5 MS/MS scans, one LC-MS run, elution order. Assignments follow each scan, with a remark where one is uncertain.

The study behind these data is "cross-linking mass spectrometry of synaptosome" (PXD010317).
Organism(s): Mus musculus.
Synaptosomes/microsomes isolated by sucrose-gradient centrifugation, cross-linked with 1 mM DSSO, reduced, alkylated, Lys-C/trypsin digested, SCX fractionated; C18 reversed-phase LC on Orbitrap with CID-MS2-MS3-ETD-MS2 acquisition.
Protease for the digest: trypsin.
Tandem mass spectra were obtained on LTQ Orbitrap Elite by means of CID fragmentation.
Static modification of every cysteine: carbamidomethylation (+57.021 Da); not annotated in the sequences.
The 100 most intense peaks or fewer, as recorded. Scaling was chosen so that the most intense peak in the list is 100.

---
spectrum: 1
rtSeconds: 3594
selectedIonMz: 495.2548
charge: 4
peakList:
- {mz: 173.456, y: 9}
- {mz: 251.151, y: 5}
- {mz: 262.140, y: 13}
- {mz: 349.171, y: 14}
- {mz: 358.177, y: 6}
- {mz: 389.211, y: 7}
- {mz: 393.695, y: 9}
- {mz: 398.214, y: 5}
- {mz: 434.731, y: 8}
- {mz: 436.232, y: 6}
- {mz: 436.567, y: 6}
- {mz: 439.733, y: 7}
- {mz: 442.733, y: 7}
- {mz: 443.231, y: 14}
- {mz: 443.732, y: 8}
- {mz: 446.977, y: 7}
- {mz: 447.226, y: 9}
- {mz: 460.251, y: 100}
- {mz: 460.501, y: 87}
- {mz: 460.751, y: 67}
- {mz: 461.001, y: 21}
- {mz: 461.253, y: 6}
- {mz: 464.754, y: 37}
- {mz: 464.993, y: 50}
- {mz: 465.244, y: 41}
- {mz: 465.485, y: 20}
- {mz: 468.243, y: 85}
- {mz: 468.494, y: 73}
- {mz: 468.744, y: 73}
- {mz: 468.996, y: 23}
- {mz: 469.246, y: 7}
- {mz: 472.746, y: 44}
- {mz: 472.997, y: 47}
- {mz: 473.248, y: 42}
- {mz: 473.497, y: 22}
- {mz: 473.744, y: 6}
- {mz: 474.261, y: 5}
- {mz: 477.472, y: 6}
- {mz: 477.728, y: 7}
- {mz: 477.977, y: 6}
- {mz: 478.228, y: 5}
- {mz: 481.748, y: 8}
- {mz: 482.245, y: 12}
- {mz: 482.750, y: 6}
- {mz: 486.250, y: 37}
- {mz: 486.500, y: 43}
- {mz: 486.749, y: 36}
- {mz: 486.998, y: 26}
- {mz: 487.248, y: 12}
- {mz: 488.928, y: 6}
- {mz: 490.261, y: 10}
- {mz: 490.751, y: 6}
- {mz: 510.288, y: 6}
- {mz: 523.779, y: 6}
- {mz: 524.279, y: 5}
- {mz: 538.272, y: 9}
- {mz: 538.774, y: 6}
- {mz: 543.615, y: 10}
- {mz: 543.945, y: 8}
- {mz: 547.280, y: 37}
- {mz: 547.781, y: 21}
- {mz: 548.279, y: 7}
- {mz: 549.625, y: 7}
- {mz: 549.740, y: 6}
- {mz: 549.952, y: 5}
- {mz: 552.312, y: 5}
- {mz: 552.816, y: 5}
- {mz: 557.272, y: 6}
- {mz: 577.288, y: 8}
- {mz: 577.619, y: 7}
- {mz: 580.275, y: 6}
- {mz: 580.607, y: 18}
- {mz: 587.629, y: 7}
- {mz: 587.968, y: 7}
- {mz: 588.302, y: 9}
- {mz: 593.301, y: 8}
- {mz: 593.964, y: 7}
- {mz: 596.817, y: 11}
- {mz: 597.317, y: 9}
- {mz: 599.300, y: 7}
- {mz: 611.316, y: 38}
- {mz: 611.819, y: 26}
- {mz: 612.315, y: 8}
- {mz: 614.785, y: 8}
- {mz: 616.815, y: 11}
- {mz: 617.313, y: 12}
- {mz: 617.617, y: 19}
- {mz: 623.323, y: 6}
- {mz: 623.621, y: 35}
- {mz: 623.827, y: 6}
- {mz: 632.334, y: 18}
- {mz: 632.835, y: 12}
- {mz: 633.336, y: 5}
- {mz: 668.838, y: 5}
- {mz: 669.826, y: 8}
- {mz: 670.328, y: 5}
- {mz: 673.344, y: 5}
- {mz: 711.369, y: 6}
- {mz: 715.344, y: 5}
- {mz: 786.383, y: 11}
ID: LSMPQSAAVNTTPPHN(+0.98)RR (confidence 90%)
Precursor error: +2.5 ppm
Bond coverage: 9 of 17
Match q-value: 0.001
From protein: Ral GTPase-activating protein subunit beta (Ralgapb, Q8BQZ4)
Fragment assignments: 389.211 -> y6 2+, 398.214 -> y10 3+, 439.733 -> y7 2+, 481.748 -> y8-NH3 2+, 490.261 -> y8 2+, 490.751 -> p-H2O 4+, 538.272 -> y9-H2O 2+, 538.774 -> y9-H2O 2+ isotope, 547.280 -> y9 2+, 547.781 -> y9 2+ isotope, 548.279 -> y9 2+ 2nd isotope, 549.625 -> y15 3+, 557.272 -> b5, 588.302 -> y10-NH3 2+, 593.301 -> y16 3+, 596.817 -> y10 2+, 597.317 -> y10 2+ isotope, 623.323 -> y11-H2O 2+, 623.827 -> y11-H2O 2+ isotope, 632.334 -> y11 2+, 632.835 -> y11 2+ isotope, 633.336 -> y11 2+ 2nd isotope, 711.369 -> y13 2+, 715.344 -> b7, 786.383 -> b8

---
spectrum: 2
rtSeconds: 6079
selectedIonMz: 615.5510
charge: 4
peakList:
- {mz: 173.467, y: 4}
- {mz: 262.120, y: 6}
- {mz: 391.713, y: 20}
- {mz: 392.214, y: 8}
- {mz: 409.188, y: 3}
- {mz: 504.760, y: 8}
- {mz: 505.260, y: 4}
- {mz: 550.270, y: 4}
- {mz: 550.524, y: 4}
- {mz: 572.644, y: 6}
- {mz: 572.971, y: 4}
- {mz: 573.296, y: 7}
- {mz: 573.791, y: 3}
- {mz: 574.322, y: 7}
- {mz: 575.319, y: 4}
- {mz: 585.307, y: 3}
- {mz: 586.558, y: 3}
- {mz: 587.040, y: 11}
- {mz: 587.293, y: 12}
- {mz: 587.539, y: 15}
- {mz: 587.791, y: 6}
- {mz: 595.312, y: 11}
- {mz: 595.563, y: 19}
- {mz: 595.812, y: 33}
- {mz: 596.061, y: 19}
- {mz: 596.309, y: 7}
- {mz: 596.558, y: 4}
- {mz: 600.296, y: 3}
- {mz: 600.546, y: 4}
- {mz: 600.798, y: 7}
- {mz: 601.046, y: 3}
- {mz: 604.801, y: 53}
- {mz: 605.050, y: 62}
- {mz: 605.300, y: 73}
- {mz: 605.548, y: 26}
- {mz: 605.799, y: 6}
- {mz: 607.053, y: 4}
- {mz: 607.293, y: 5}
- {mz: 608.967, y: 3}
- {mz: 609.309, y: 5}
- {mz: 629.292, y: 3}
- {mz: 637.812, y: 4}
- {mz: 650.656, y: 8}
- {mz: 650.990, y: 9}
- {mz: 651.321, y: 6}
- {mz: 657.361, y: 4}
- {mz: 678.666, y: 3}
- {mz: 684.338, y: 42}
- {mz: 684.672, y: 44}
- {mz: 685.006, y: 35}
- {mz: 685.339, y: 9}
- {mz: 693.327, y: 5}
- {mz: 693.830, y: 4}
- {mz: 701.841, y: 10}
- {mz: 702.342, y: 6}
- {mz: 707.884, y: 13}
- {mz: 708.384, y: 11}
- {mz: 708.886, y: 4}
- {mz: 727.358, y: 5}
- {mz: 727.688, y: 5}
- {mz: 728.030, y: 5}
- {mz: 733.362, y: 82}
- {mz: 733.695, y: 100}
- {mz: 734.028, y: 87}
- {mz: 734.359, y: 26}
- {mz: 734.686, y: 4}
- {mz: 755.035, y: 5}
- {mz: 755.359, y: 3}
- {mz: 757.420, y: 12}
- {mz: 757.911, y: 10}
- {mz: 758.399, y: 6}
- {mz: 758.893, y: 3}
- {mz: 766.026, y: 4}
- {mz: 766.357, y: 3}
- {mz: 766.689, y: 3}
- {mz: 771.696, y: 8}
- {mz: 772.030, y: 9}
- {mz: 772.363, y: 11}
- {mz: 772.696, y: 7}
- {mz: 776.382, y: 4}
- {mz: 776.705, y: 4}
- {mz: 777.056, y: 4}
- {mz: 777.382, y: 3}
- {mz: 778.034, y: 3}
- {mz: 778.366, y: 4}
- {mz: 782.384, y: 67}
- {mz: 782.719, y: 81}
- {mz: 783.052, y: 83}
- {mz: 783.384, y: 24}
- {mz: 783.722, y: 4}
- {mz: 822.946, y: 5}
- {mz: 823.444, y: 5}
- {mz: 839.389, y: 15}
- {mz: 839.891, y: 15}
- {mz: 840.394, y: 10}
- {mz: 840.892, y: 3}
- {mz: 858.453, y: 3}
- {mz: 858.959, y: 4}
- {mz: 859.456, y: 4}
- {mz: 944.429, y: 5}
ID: (+43.01)-AFFTDRYLQEHPEAHGQIEK (confidence 75%); or anything else (confidence 25%)
Fragment assignments: 262.120 -> b2, 391.713 -> y7 2+, 392.214 -> y7 2+ isotope, 409.188 -> b3, 504.760 -> y9 2+, 505.260 -> y9 2+ isotope, 550.270 -> y18 4+, 550.524 -> y18 4+ isotope, 573.296 -> y10 2+, 574.322 -> y5, 587.040 -> y19 4+, 587.293 -> y19 4+ isotope, 587.539 -> y19 4+ 2nd isotope, 587.791 -> y19 4+ 3rd isotope, 629.292 -> b15 3+, 637.812 -> y11 2+, 650.656 -> y16 3+, 650.990 -> y16 3+ isotope, 651.321 -> y16 3+ 2nd isotope, 684.338 -> y17 3+, 684.672 -> y17 3+ isotope, 685.006 -> y17 3+ 2nd isotope, 685.339 -> y17 3+ 3rd isotope, 693.327 -> y12-NH3 2+, 693.830 -> y12-NH3 2+ isotope, 701.841 -> y12 2+, 702.342 -> y12 2+ isotope, 733.362 -> y18 3+, 733.695 -> y18 3+ isotope, 734.028 -> y18 3+ 2nd isotope, 734.359 -> y18 3+ 3rd isotope, 771.696 -> b19 3+, 772.030 -> b19 3+ isotope, 772.363 -> b19 3+ 2nd isotope, 772.696 -> b19 3+ 3rd isotope, 782.384 -> y19 3+, 782.719 -> y19 3+ isotope, 783.052 -> y19 3+ 2nd isotope, 783.384 -> y19 3+ 3rd isotope, 839.389 -> b13 2+, 839.891 -> b13 2+ isotope, 840.394 -> b13 2+ 2nd isotope, 840.892 -> b13 2+ 3rd isotope, 944.429 -> b7

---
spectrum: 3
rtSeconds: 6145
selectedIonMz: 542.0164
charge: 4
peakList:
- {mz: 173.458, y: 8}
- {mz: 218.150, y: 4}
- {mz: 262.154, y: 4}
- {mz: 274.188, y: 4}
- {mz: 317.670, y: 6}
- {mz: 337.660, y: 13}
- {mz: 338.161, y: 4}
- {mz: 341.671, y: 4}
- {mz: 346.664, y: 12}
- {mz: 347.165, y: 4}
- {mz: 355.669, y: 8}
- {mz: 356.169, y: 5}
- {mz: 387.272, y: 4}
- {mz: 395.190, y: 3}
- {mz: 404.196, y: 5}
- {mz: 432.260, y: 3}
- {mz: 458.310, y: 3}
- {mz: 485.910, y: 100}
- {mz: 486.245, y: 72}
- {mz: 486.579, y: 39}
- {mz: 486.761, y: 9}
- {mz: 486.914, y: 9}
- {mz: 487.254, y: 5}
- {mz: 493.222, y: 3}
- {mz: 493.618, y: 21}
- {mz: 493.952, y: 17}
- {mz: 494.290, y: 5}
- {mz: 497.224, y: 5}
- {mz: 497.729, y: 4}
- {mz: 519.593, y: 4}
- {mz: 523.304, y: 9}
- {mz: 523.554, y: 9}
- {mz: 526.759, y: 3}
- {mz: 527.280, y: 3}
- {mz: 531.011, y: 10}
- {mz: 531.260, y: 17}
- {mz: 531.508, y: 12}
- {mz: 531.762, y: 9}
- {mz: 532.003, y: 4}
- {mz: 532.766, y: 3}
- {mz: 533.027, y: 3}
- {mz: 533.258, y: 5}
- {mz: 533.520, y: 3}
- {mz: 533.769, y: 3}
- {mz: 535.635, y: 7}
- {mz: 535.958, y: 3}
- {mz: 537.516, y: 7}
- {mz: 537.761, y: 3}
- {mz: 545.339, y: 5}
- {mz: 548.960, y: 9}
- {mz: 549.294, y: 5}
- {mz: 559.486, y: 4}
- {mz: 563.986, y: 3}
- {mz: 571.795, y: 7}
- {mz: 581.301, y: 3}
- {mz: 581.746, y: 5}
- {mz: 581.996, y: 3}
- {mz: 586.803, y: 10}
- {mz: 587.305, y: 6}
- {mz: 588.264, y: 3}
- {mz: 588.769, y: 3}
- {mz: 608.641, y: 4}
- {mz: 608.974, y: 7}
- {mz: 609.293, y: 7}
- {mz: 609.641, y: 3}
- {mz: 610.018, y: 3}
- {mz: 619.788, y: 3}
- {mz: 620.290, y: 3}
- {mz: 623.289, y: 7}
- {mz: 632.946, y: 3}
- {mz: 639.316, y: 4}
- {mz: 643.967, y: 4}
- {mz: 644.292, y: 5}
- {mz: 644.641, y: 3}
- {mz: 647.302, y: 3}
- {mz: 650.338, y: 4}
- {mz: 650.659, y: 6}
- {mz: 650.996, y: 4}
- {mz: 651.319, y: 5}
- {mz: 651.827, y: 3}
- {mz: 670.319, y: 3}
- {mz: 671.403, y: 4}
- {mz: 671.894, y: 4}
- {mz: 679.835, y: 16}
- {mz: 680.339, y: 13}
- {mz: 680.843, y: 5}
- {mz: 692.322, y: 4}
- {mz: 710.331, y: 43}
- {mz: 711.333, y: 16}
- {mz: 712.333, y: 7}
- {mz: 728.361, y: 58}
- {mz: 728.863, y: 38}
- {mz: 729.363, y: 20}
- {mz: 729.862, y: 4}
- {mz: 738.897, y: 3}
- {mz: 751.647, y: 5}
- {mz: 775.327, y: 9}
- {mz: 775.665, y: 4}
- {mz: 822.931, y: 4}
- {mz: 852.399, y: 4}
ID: TYRGMTPGEAEIHFLEN(+0.98)AK (confidence 95%)
Precursor error: +4.9 ppm
Bond coverage: 7 of 18
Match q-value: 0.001
From protein: Band 4.1-like protein 1 (Epb41l1, Q9Z2H5)
Fragment assignments: 218.150 -> y2, 346.664 -> b6-H2O 2+, 347.165 -> b6-H2O 2+ isotope, 355.669 -> b6 2+, 356.169 -> b6 2+ isotope, 395.190 -> b7-H2O 2+, 404.196 -> b7 2+, 485.910 -> y13 3+, 486.245 -> y13 3+ isotope, 486.579 -> y13 3+ 2nd isotope, 486.761 -> y8 2+, 486.914 -> y13 3+ 3rd isotope, 497.224 -> b9 2+, 497.729 -> b9 2+ isotope, 519.593 -> y14 3+, 537.516 -> p-H2O 4+, 537.761 -> p-NH3 4+, 586.803 -> y10 2+, 587.305 -> y10 2+ isotope, 588.264 -> b11-H2O 2+, 588.769 -> b11-H2O 2+ isotope, 609.293 -> b5, 651.319 -> y11 2+, 651.827 -> y11 2+ isotope, 679.835 -> y12 2+, 680.339 -> y12 2+ isotope, 680.843 -> y12 2+ 2nd isotope, 692.322 -> b6-H2O, 710.331 -> b6, 711.333 -> b6 isotope, 712.333 -> b6 2nd isotope, 728.361 -> y13 2+, 728.863 -> y13 2+ isotope, 729.363 -> y13 2+ 2nd isotope, 729.862 -> y13 2+ 3rd isotope

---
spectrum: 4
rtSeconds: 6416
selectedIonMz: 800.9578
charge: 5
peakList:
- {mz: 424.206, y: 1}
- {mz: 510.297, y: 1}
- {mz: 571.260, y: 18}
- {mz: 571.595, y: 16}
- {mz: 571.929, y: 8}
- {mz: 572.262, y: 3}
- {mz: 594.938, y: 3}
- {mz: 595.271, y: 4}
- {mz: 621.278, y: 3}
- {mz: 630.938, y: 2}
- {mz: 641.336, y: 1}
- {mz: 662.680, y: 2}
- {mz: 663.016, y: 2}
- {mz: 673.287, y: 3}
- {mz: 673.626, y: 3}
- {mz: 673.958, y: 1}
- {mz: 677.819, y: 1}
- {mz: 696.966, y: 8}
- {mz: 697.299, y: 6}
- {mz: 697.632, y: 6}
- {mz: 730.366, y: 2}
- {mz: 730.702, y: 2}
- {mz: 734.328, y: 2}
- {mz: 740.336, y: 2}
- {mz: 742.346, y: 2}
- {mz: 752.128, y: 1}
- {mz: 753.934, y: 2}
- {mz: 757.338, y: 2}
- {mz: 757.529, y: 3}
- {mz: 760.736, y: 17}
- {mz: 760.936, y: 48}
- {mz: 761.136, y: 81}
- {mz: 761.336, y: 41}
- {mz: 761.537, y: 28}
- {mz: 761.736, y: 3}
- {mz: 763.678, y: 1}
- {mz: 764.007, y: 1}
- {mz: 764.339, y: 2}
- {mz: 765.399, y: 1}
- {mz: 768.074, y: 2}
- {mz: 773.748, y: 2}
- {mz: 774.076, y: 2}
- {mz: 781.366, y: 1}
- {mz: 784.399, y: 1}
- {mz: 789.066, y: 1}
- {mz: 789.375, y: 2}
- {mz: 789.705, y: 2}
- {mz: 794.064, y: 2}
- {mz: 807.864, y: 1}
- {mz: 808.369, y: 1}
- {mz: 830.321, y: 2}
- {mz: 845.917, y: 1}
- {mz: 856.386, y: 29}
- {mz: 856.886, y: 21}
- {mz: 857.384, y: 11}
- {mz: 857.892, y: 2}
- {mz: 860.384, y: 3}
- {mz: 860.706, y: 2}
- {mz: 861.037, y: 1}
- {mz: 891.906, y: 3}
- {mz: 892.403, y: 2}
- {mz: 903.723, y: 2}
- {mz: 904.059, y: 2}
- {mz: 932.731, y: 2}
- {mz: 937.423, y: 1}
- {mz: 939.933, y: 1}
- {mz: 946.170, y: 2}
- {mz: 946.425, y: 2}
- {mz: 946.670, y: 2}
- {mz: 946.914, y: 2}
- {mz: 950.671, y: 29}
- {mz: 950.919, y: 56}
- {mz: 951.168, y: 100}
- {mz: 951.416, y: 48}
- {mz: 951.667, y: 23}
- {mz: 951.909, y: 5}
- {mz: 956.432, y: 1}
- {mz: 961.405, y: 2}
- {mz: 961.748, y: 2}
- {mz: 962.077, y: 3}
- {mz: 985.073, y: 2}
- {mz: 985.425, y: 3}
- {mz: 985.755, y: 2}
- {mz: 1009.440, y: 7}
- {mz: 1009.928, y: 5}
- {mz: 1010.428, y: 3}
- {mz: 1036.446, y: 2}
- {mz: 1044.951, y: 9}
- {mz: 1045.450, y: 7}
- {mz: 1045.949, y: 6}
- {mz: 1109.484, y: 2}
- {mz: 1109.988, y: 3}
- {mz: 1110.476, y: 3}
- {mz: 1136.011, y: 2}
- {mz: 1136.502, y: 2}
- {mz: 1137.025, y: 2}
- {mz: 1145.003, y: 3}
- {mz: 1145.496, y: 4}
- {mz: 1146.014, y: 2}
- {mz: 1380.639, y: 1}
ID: TVPTEMQFLASSEGGHTEDAEAPMELPDDSKEEEHR picked at isotope +1 (confidence 90%)
Bond coverage: 12 of 35
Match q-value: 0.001
From protein: Na(+)/dicarboxylate cotransporter 3 (Slc13a3, Q91Y63)
Fragment assignments: 571.260 -> y14 3+, 571.595 -> y14 3+ isotope, 571.929 -> y14 3+ 2nd isotope, 572.262 -> y14 3+ 3rd isotope, 594.938 -> y15 3+, 595.271 -> y15 3+ isotope, 621.278 -> y10 2+, 677.819 -> y11 2+, 742.346 -> y12 2+, 760.736 -> y34 5+, 760.936 -> y34 5+ isotope, 761.136 -> y34 5+ 2nd isotope, 761.336 -> y34 5+ 3rd isotope, 807.864 -> y13 2+, 808.369 -> y13 2+ isotope, 856.386 -> y14 2+, 856.886 -> y14 2+ isotope, 857.384 -> y14 2+ 2nd isotope, 857.892 -> y14 2+ 3rd isotope, 860.384 -> y23 3+, 891.906 -> y15 2+, 892.403 -> y15 2+ isotope, 956.432 -> y16 2+, 961.405 -> y26 3+, 961.748 -> y26 3+ isotope, 962.077 -> y26 3+ 2nd isotope, 985.073 -> y27 3+, 1009.440 -> b19 2+, 1036.446 -> b20-NH3 2+, 1044.951 -> b20 2+, 1045.450 -> b20 2+ isotope, 1045.949 -> b20 2+ 2nd isotope, 1109.484 -> b21 2+, 1109.988 -> b21 2+ isotope, 1136.011 -> b22-H2O 2+, 1145.003 -> b22 2+, 1145.496 -> b22 2+ isotope

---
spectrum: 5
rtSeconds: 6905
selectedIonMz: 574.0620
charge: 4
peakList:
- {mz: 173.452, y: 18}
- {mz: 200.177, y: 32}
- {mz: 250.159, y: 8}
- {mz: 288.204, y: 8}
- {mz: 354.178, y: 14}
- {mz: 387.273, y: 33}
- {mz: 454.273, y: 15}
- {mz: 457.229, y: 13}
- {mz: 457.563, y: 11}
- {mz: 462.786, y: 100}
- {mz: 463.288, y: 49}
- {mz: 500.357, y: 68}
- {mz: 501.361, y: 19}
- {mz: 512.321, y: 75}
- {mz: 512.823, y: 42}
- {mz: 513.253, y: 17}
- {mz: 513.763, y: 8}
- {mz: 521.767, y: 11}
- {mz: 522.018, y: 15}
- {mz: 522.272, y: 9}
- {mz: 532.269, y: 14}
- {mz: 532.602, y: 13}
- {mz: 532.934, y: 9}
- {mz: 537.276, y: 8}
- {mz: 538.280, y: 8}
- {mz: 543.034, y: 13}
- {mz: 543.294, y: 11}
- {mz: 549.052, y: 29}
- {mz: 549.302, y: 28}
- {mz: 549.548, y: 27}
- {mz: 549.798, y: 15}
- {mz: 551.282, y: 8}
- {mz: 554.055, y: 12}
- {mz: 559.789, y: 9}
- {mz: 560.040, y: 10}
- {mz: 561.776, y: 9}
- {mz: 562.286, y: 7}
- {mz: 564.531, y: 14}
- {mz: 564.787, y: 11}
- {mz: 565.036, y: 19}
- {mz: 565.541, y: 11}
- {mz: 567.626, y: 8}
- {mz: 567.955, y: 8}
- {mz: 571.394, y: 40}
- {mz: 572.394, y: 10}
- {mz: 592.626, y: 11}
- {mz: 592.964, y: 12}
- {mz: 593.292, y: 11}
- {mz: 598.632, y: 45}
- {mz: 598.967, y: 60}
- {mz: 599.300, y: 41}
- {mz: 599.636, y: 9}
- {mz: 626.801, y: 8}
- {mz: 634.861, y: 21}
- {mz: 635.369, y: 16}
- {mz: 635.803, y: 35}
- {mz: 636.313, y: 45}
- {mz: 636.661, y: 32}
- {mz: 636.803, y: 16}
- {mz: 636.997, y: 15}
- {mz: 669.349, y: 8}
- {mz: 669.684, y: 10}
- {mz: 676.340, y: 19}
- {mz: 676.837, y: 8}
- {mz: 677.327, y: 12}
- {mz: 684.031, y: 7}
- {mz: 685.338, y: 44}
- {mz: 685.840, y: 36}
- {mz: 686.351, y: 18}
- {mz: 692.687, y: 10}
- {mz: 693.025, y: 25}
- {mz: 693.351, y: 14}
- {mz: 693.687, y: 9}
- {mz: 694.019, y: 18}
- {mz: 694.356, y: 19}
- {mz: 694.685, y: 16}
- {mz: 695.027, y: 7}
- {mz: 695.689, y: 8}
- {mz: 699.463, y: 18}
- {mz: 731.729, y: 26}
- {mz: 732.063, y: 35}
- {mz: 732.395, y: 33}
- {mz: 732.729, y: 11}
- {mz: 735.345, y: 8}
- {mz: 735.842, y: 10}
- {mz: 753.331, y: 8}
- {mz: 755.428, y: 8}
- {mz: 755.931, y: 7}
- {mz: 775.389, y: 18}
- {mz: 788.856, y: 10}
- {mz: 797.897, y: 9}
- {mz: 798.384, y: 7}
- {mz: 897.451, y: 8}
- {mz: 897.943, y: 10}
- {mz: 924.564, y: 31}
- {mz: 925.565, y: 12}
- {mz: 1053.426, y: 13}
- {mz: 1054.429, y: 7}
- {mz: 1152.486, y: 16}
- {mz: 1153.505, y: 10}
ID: SSKIMDSFKNMVPQQALVIR picked at isotope +1 (confidence 70%); or SSKIMDSFKN(+0.98)MVPQQALVIR (confidence 20%)
Either deamidation, or the instrument picked a heavier isotope.
From protein: Sodium/potassium-transporting ATPase subunit alpha-2 (Atp1a2, Q6PIE5)
Fragment assignments under the best match: 288.204 -> y2, 354.178 -> internal PQQ, 387.273 -> y3, 454.273 -> y8-NH3 2+, 462.786 -> y8 2+, 463.288 -> y8 2+ isotope, 500.357 -> y4, 501.361 -> y4 isotope, 512.321 -> y9 2+, 512.823 -> y9 2+ isotope, 571.394 -> y5, 572.394 -> y5 isotope, 634.861 -> y11 2+, 635.369 -> y11 2+ isotope, 924.564 -> y8, 925.565 -> y8 isotope